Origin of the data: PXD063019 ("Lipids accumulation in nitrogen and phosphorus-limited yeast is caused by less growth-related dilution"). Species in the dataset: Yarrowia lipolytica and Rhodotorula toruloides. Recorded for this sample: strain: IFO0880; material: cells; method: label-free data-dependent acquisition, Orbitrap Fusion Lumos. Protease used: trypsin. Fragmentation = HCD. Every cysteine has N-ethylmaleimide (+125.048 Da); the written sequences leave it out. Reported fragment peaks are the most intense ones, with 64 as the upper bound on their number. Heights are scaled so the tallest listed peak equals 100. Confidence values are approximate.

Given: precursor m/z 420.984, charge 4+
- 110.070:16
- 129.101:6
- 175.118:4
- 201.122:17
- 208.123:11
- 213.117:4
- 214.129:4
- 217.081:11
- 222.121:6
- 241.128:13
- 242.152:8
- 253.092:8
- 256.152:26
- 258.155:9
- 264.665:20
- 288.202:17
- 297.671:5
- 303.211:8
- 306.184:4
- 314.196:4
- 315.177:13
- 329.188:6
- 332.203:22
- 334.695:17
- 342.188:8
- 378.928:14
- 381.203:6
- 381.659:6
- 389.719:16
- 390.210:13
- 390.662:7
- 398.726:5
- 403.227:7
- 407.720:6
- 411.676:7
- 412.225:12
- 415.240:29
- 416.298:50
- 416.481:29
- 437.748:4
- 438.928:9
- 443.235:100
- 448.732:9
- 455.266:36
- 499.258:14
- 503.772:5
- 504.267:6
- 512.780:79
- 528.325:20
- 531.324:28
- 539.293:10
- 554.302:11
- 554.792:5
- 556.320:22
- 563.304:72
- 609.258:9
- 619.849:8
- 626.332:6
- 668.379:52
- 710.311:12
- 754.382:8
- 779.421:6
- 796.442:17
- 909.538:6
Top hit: TRGQLTDLQHDIRK
Confidence: 99%
Chemical formula: C70H121N25O23; Calculated monoisotopic mass: 1679.9067 Da; Explained intensity: 74%; Bonds covered: 11 of 13; Protein: Large ribosomal subunit protein mL49 (FGENESH: predicted gene_5.100, A0A0K3CAB0); Stretches of unproven order: T1-R2, R13-K14
Assignments: y_2 +RK (303.211); y_3 +I (416.298); y_4 +D (531.324); y_5 +H (668.379); y_5++ (334.695); y_6 +Q (796.442); y_6++ (398.726); y_7++ +L (455.266); y_8++ +D (512.780); y_8+++ (342.188); y_9++ +T (563.304); y_10++ +L (619.849); b_2 +TR (258.155); b_3 +G (315.177); b_4 +Q (443.235); b_4++ (222.121); b_5 +L (556.320); b_6++ +T (329.188); y_1-H2O (129.101); y_6-NH3 (779.421); y_6-H2O++ (389.719); y_6-NH3++ (390.210); y_8-H2O++ (503.772); y_8-NH3++ (504.267); y_9-H2O++ (554.302); y_9-NH3++ (554.792); b_2-NH3 (241.128); b_4-H2O++ (213.117); b_5-NH3 (539.293); b_7-H2O (754.382); a_4 (415.240); a_5 (528.325); precursor-H2O++++ (416.481); internal RG (214.129); internal TD (217.081); internal HD (253.092); immonium H (110.070)